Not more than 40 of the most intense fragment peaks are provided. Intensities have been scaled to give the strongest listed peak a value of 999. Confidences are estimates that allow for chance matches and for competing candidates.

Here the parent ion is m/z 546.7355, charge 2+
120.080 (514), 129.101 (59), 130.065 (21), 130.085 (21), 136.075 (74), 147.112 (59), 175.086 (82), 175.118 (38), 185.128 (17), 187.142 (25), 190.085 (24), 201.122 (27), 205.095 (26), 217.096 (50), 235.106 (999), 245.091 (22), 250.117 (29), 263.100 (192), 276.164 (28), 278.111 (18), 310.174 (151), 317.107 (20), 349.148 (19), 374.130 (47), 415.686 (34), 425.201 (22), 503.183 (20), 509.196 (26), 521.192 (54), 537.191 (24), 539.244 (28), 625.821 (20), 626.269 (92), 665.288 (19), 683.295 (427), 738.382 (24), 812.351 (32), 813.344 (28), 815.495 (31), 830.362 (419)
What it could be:
- DFFGSNDYK	confident, 99%
Modified residues: none | Matched intensity: 85% | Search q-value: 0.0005 | Precursor neutral mass: 1091.456 Da | Stretches of unproven order: D1-F2
Peaks accounted for:
120.080 514 imm F
129.101 59 y1-H2O
130.065 21 n/a
130.085 21 y1-NH3
136.075 74 imm Y
147.112 59 y1
175.086 82 n/a
175.118 38 n/a
185.128 17 n/a
187.142 25 n/a
190.085 24 n/a
201.122 27 n/a
205.095 26 internal FG
217.096 50 n/a
235.106 999 a2
245.091 22 b2-H2O
250.117 29 n/a
263.100 192 b2
276.164 28 n/a
278.111 18 n/a
310.174 151 y2
317.107 20 internal SND
349.148 19 n/a
374.130 47 internal GSND
415.686 34 y7²⁺
425.201 22 y3
503.183 20 n/a
509.196 26 n/a
521.192 54 n/a
537.191 24 n/a
539.244 28 y4
625.821 20 n/a
626.269 92 y5
665.288 19 y6-H2O
683.295 427 y6
738.382 24 n/a
812.351 32 y7-H2O
813.344 28 y7-NH3
815.495 31 n/a
830.362 419 y7

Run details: Proteolysis: trypsin. The measurements used Orbitrap Exploris 480 as the mass spectrometer and HCD for fragmentation.